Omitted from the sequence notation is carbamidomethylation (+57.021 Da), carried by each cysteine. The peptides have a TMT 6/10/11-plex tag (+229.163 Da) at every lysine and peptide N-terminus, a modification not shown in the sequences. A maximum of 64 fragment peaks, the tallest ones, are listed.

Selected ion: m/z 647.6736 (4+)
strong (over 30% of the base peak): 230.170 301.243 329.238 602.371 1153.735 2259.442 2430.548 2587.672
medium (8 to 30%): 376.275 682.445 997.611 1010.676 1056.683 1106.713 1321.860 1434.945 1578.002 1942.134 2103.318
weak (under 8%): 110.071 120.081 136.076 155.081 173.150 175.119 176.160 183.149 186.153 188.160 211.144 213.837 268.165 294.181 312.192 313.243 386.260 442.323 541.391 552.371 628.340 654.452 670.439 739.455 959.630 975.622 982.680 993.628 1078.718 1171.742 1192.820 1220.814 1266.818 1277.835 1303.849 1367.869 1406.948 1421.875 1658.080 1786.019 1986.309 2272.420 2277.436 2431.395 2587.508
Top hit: VPGLGKPLTLPPKPEK
How sure: 0.99
Could also be: none close
Modifications: only the fixed ones | Theoretical neutral mass: 2586.6648 Da | Precursor mass error: +0.2 ppm | Bonds covered: 9 of 15 | Protein's organism: Homo sapiens | Order not shown by the fragments: P2-K6, P7-L8, P14-E15
Fragment matches: 376.275 [y1] | 602.371 [y3] | 959.630 [y4] | 1056.683 [y5] | 1153.735 [y6] | 1266.818 [y7] | 1367.869 [y8] | 1578.002 [y10] | 2259.442 [y15] | 329.238 [b1] | 1010.676 [b6] | 1220.814 [b8] | 1321.860 [b9] | 1434.945 [b10] | 1986.309 [b13] | 1106.713 [b15^2+] | 1303.849 [b9-H2O] | 301.243 [a1] | 982.680 [a6] | 1192.820 [a8] | 1406.948 [a10] | 2587.672 [precursor] | 155.081 [int PG] | 183.149 [int PL-CO] | 211.144 [int PL] | 268.165 [int PGL] | 294.181 [int PLT-H2O] | 312.192 [int PLT] | 552.371 [int PPK] | 682.445 [int PGLGK] | 230.170 [cleaved tag]

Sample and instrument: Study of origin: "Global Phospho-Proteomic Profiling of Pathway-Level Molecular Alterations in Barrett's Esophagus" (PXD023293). Sample: Homo sapiens. The sample: material: esophageal biopsy; multiplexed: Barrett's esophagus, paired adjacent normal and non-Barrett's control biopsies. Digest: trypsin. The experiment used Q Exactive HF-X as its mass spectrometer. The software merged each recognised isotope cluster into one peak at charge 1.